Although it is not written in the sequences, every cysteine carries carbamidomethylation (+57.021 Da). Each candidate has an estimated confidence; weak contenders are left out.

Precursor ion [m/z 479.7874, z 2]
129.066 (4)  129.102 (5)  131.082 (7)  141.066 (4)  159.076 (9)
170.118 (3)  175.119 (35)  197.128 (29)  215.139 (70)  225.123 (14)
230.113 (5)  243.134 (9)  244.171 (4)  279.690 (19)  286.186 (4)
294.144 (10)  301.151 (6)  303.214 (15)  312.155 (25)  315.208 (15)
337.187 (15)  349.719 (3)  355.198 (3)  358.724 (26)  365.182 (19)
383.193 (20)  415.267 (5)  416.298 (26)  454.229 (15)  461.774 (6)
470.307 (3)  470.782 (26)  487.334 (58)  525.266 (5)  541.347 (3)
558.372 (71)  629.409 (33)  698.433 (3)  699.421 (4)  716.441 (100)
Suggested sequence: ELSAAAIKR
Estimated probability: 0.99
Mods: none; Backbone bonds with an ion: 8 of 8; Source protein: Low density lipoprotein receptor adapter protein 1 (LDLRAP1, Q5SW96); Residues: 65-73; Protein's organism: Homo sapiens; Neutral mass: 957.560 Da
Fragment annotation: y7 = 716.441, y5 = 558.372, a2 = 215.139, y4 = 487.334, y1 = 175.119, y6 = 629.409, p-H2O²⁺ = 470.782, y3 = 416.298, y7²⁺ = 358.724, b3-H2O = 312.155, b4-H2O = 383.193, y5²⁺ = 279.690, y6²⁺ = 315.208, b5-H2O = 454.229, y2 = 303.214, b2-H2O = 225.123, internal SA = 159.076, b2 = 243.134, internal SA-CO = 131.082, internal SAAA = 301.151, internal SAA = 230.113, y8²⁺ = 415.267, b6-H2O = 525.266, internal SA-H2O = 141.066, y7-NH3 = 699.421, y2-NH3 = 286.186, y4²⁺ = 244.171, y7-H2O = 698.433, y5-NH3 = 541.347, y4-NH3 = 470.307, y7-H2O²⁺ = 349.719

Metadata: The sample was taken from Homo sapiens. How were the ions fragmented? By HCD.